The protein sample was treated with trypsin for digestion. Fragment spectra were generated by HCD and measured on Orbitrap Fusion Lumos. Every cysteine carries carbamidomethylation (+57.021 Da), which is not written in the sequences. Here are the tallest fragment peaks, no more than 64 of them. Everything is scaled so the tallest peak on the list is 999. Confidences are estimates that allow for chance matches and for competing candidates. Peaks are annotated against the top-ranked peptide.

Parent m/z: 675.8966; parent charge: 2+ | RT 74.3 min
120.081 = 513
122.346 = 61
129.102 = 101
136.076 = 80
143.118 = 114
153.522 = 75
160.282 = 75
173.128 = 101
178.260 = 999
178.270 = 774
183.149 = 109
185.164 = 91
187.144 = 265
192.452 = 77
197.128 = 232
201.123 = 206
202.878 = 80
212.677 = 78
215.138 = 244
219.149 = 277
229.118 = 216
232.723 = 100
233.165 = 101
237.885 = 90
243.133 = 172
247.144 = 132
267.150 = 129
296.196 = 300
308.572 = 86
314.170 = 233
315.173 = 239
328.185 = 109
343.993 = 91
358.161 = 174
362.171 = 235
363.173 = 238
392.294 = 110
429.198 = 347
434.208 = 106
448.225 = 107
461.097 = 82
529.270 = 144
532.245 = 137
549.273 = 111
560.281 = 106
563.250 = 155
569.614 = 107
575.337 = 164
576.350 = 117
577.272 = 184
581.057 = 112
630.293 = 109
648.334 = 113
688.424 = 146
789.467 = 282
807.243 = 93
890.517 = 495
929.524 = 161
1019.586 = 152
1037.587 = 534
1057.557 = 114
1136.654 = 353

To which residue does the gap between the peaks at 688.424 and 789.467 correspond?
Gap of 101.043 observed, consistent with residue mass 101.048 for threonine (T).

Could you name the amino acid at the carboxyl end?
Lysine, K.

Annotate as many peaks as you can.
immonium F = 120.081, y1-H2O = 129.102, a2 = 187.144, b2-H2O = 197.128, b2 = 215.138, b3-H2O = 296.196, internal-IDV = 328.185, y5 = 575.337, y6 = 688.424, y7 = 789.467, y8 = 890.517, y9 = 1037.587, y10 = 1136.654

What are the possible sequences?
LTVFTTLIDVTK (0.99)

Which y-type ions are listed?
y5, y6, y7, y8, y9 and y10.

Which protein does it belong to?
Acid ceramidase (ASAH1, A0A2I3NBT2, Papio anubis), residues 383 to 394.

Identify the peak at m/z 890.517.
At m/z 890.517 the ion is y8, which denotes the last 8 residues (TTLIDVTK), charge 1+.